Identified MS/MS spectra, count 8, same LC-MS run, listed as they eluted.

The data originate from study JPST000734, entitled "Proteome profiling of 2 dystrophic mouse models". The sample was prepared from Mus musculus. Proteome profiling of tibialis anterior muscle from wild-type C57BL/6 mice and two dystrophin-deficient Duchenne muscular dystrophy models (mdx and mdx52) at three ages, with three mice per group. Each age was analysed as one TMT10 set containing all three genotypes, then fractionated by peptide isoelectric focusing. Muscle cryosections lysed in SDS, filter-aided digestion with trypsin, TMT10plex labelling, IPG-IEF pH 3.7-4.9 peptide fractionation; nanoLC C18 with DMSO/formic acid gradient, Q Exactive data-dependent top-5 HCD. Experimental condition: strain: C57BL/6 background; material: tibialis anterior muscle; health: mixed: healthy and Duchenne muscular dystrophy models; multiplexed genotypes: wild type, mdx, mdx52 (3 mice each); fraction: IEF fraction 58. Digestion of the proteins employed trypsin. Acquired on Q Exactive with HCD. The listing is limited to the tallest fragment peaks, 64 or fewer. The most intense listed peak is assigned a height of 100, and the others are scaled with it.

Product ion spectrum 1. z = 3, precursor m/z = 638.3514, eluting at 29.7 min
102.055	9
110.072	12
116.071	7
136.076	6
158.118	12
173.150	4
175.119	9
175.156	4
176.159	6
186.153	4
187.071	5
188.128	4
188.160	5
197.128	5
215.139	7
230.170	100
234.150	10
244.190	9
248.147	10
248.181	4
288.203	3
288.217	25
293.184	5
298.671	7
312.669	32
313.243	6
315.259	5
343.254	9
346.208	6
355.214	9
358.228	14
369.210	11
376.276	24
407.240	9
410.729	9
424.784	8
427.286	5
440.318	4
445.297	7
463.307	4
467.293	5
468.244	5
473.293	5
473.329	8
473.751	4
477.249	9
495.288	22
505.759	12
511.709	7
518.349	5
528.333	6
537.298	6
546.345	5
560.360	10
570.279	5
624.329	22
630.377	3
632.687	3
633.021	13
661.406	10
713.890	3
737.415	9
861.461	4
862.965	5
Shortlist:
1. (tmt)-QHEITDGEITSK(tmt)P [99%]
Mods: a TMT 6/10/11-plex tag on the N-terminus and a TMT 6/10/11-plex tag on K12; Elemental formula: C77[13C]8H139N19[15N]2O28; Source protein: Sarcalumenin (Srl, Q7TQ48); Order not fixed by the main ion series: T5-D6
Labelled peaks: 102.06: imm(E), 110.07: imm(H), 116.07: y1, 230.17: whole tag, 248.15: b2²⁺, 312.67: b3²⁺, 358.23: b1, 369.21: b4²⁺, 410.73: b5-H2O²⁺, 467.29: a2, 468.24: b6-H2O²⁺, 473.33: y2, 477.25: b6²⁺, 495.29: b2, 505.76: b7²⁺, 528.33: TSK(tmt)-H2O internal, 546.35: TSK(tmt) internal, 560.36: y3, 570.28: b8²⁺, 624.33: b3, 661.41: y4, 737.42: b4

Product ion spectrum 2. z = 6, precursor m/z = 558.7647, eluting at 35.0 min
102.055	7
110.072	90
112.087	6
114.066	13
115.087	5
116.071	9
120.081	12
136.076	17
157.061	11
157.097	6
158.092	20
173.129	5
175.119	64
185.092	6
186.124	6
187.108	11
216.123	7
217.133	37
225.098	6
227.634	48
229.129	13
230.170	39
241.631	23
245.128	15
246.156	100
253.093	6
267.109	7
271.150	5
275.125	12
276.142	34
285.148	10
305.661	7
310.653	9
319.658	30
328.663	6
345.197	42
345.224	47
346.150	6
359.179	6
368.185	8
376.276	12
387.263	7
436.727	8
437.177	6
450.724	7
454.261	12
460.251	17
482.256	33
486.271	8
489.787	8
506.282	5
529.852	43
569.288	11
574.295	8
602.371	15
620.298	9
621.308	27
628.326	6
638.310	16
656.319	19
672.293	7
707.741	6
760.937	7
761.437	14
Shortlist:
1. (tmt)-DHSSPFYSPSHN(deam)GLLADHHESLDNDVAR [90%]
Mods: a TMT 6/10/11-plex tag on the N-terminus and deamidation on N12; Elemental formula: C141[13C]4H212N41[15N]O50; Source protein: PALM2-AKAP2 fusion protein (Pakap, O54931); Order not fixed by the main ion series: P5-F6, Y7-D23
Labelled peaks: 102.06: imm(E), 110.07: imm(H), 112.09: imm(R-NH3), 120.08: imm(F), 136.08: imm(Y), 157.10: SP-CO internal, 158.09: y1-NH3, 175.12: y1, 185.09: SP internal, 217.13: PF-CO internal, 225.10: HS internal, 229.13: y2-NH3, 230.17: whole tag, 241.63: b2²⁺, 245.13: PF internal, 246.16: y2, 253.09: HN(deam) internal, 267.11: HE internal, 275.13: HH internal, 276.14: b3-H2O²⁺, 285.15: b3²⁺, 319.66: b4-H2O²⁺, 328.66: b4²⁺, 345.20: b1, 345.22: y3, 368.19: b5-H2O²⁺, 437.18: PSHN(deam) internal, 450.72: b6²⁺, 454.26: a2, 460.25: y4, 482.26: b2, 569.29: b3, 574.30: y5, 628.33: a4, 638.31: b4-H2O, 656.32: b4, 672.29: y6-NH3

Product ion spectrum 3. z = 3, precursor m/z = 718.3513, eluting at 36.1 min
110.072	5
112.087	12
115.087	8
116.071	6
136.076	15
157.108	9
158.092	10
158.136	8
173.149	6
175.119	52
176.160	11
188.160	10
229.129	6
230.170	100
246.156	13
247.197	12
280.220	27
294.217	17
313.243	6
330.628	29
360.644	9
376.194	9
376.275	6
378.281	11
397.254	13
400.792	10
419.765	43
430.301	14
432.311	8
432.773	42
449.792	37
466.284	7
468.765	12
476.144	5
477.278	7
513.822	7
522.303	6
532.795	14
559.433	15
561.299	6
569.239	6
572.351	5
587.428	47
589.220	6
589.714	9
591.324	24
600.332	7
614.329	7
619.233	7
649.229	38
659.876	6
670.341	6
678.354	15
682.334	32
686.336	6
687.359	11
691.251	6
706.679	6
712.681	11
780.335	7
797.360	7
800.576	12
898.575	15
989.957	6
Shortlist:
1. (tmt)-K(tmt)PVDQYEDC(cam)YLAR with a calcium ion in place of two protons (+37.947 Da) (unlocalised) [90%]
Source protein: Serotransferrin (Tf, Q921I1)
Labelled peaks: 112.09: imm(R-NH3), 136.08: imm(Y), 157.11: y1-H2O, 158.09: y1-NH3, 175.12: y1, 229.13: y2-NH3, 230.17: whole tag, 246.16: y2, 294.22: b1²⁺, 449.79: b4²⁺, 513.82: b5²⁺, 522.30: y4, 559.43: a1, 587.43: b1, 619.23: y9-H2O²⁺, 659.88: b7²⁺, 682.33: y5, 712.68: precursor-NH3³⁺, 898.58: b4

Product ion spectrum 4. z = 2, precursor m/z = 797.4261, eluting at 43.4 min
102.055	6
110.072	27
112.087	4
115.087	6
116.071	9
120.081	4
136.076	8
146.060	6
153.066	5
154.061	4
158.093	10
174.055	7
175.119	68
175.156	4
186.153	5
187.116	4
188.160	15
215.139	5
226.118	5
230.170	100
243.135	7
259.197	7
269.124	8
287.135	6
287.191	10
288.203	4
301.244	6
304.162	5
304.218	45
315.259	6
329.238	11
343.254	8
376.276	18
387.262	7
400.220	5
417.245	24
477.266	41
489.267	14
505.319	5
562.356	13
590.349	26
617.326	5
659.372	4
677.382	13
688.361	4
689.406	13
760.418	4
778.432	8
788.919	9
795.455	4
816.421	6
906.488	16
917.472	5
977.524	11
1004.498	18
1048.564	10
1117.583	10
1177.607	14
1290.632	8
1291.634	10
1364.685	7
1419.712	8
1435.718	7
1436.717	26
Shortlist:
1. (tmt)-GW(kyn)LSTQAAELER [90%]
Mods: a TMT 6/10/11-plex tag on the N-terminus and oxidation to kynurenine on W2; Elemental formula: C66[13C]4H113N18[15N]O23; Source protein: Nestin (Nes, Q6P5H2); Order not fixed by the main ion series: none
Labelled peaks: 102.06: imm(E), 112.09: imm(R-NH3), 158.09: y1-NH3, 175.12: y1, 215.14: EL-CO internal, 230.17: whole tag, 243.14: EL internal, 259.20: a1, 287.14: y2-NH3, 287.19: b1, 304.16: y2, 400.22: y3-NH3, 417.25: y3, 477.27: b2, 562.36: a3, 590.35: b3, 617.33: y5, 659.37: b4-H2O, 677.38: b4, 688.36: y6, 760.42: b5-H2O, 778.43: b5, 788.92: precursor-NH3²⁺, 816.42: y7, 906.49: b6, 917.47: y8, 977.52: b7, 1004.50: y9, 1048.56: b8, 1117.58: y10, 1177.61: b9, 1290.63: y11-NH3, 1291.63: y11-NH3 iso1

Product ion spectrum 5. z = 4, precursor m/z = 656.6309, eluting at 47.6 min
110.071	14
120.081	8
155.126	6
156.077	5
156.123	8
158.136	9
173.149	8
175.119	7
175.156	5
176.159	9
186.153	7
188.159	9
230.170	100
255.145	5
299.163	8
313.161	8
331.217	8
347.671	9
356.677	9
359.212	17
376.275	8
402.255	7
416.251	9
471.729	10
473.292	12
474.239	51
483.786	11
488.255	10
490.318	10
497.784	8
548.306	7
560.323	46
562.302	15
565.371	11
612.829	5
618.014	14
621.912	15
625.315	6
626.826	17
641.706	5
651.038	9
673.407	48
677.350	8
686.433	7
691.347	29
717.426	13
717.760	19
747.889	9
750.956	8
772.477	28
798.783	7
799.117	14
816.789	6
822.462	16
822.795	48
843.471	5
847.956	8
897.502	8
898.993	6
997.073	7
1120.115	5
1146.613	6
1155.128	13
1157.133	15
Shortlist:
1. (tmt)-EDK(tmt)YEEEIK(tmt)VLSD(-h2o)K(tmt) [90%]
Mods: a TMT 6/10/11-plex tag on the N-terminus, a TMT 6/10/11-plex tag on K3, a TMT 6/10/11-plex tag on K9, dehydration on D13 and a TMT 6/10/11-plex tag on K14; Elemental formula: C107[13C]16H199N21[15N]4O36; Source protein: Tropomyosin alpha-1 chain (Tpm1, P58771); Order not fixed by the main ion series: none
Labelled peaks: 230.17: whole tag, 331.22: a1, 359.21: b1, 376.28: y1, 416.25: b3²⁺, 473.29: y2, 474.24: b2, 497.78: b4²⁺, 560.32: y3, 562.30: b5²⁺, 565.37: y6²⁺, 618.01: b9³⁺, 621.91: y7²⁺, 626.83: b6²⁺, 651.04: b10³⁺, 673.41: y4, 686.43: y8²⁺, 691.35: b7²⁺, 717.43: y12³⁺, 717.76: y12³⁺ iso1, 747.89: b8²⁺, 750.96: y9²⁺, 772.48: y5

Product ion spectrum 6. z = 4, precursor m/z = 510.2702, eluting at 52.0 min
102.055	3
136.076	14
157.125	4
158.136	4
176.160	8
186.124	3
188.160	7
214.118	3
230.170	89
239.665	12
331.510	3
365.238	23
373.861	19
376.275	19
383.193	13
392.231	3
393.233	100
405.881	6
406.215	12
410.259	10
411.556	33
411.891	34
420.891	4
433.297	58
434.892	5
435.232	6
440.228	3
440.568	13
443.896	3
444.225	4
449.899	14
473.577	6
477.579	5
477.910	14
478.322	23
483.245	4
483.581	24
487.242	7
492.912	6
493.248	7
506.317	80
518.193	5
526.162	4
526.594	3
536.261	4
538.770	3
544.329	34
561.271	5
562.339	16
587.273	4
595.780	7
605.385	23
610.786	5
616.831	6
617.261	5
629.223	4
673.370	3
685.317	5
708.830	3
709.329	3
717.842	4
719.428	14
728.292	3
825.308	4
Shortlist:
1. (tmt)-YIVNVYQISEEGK(tmt) with a calcium ion in place of two protons (+37.947 Da) (unlocalised) [90%]
Source protein: Fibronectin (Fn1, P11276)
Labelled peaks: 102.06: imm(E), 136.08: imm(Y), 186.12: VN-CO internal, 214.12: VN internal, 230.17: whole tag, 365.24: a1, 376.28: y1, 393.23: b1, 433.30: y2, 478.32: a2, 506.32: b2, 544.33: y3-H2O, 562.34: y3, 605.39: b3, 610.79: y8²⁺, 708.83: y10-NH3²⁺, 709.33: y10-NH3²⁺ iso1, 719.43: b4

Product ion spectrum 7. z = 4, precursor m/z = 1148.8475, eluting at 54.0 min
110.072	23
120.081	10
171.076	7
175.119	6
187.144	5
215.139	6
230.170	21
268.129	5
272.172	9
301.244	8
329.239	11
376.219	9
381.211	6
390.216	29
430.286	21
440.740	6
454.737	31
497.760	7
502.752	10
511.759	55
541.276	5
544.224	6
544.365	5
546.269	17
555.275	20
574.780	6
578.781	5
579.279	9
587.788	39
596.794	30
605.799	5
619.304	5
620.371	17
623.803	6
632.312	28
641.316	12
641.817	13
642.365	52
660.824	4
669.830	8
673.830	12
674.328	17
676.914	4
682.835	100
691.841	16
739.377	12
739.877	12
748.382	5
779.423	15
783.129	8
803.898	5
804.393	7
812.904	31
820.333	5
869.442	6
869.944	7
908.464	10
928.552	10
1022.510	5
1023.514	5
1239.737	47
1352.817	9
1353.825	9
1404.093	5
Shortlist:
1. (tmt)-VTPDHENSTATLEITSPTSEEFFSSTTVIPTLGNQK(tmt)PR as its M+2 isotope [90%]
Mods: a TMT 6/10/11-plex tag on the N-terminus and a TMT 6/10/11-plex tag on K36; Elemental formula: C195[13C]8H323N49[15N]2O69; Source protein: Filamin-A-interacting protein 1 (Filip1, Q9CS72); Order not fixed by the main ion series: P3-D4, T15-V28, P30-L32, G33-K36
Labelled peaks: 110.07: imm(H), 120.08: imm(F), 175.12: y1, 187.14: TL-CO internal, 215.14: TL internal, 230.17: whole tag, 272.17: y2, 301.24: a1, 329.24: b1, 381.21: b5-H2O²⁺, 390.22: b5²⁺, 430.29: b2, 454.74: b6²⁺, 502.75: b7-H2O²⁺, 511.76: b7²⁺, 544.22: PTSEE internal, 546.27: b8-H2O²⁺, 555.28: b8²⁺, 596.79: b9-H2O²⁺, 605.80: b9²⁺, 620.37: y9²⁺, 632.31: b10-H2O²⁺, 641.32: b10²⁺, 641.82: b10²⁺ iso1, 642.37: b4, 676.91: y10²⁺, 682.84: b11-H2O²⁺, 691.84: b11²⁺, 739.38: b12-H2O²⁺, 739.88: b12-H2O²⁺ iso1, 748.38: b12²⁺, 779.42: b5, 803.90: b13-H2O²⁺, 804.39: b13-NH3²⁺, 812.90: b13²⁺, 869.44: b14²⁺, 869.94: b14²⁺ iso1, 908.46: b6, 928.55: y6, 1022.51: b7, 1023.51: b7 iso1, 1239.74: y9, 1352.82: y10, 1353.83: y10 iso1

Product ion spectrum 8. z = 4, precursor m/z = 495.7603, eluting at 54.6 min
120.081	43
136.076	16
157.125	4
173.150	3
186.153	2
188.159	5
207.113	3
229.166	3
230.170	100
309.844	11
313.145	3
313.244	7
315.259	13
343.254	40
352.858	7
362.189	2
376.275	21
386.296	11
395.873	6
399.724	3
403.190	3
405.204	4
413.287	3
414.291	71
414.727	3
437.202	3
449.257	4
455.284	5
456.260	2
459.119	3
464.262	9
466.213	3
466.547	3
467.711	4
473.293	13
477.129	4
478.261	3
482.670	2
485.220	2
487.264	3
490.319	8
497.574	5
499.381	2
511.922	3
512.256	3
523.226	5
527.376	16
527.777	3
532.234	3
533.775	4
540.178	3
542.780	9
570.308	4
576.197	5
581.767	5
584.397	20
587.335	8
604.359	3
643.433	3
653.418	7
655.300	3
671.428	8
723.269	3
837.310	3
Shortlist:
1. (tmt)-LALGSFVEEYNNK(tmt), carrying a calcium ion in place of two protons (+37.947 Da) at an undetermined site [90%]
Source protein: DDB1- and CUL4-associated factor 7 (Dcaf7, P61963)
Labelled peaks: 120.08: imm(F), 136.08: imm(Y), 230.17: whole tag, 315.26: a1, 343.25: b1, 376.28: y1, 386.30: a2, 414.29: b2, 467.71: y5²⁺, 473.29: y2-NH3, 490.32: y2, 499.38: a3, 523.23: y6-H2O²⁺, 527.38: b3, 532.23: y6²⁺, 581.77: y7²⁺, 584.40: b4, 587.34: y3-NH3, 604.36: y3, 643.43: a5, 653.42: b5-H2O, 655.30: y8²⁺, 671.43: b5